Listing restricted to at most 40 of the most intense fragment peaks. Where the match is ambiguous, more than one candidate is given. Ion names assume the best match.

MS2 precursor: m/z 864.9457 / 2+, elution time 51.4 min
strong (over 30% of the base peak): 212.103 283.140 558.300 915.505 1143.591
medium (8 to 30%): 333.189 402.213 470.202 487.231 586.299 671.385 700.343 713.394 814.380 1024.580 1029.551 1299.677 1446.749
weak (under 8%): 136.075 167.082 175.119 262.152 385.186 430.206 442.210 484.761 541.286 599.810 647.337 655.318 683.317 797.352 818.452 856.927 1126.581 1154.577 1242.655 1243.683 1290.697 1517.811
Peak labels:
y1 175.119
b2 212.103
y2 262.152
b3 283.140
y3 333.189
int(GVNN) 385.186
a4 402.213
b4 430.206
b5-NH3 470.202
b5 487.231
y5 558.300
b6 586.299
y6 671.385
b7-NH3 683.317
b7 700.343
b8-NH3 797.352
b8 814.380
y7 818.452
y8 915.505
y9 1029.551
y10 1143.591
y11 1242.655
y12 1299.677
y13 1446.749
Matches:
  PNAFGVNNPFLPQASR | 99%
Formula: C78H117N23O22
Calculated monoisotopic mass: 1727.8744 Da
Precursor error: +1.4 ppm
Species: Homo sapiens
Neutral mass: 1727.877 Da

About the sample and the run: Origin (species): Homo sapiens. Note that fragmentation was by HCD.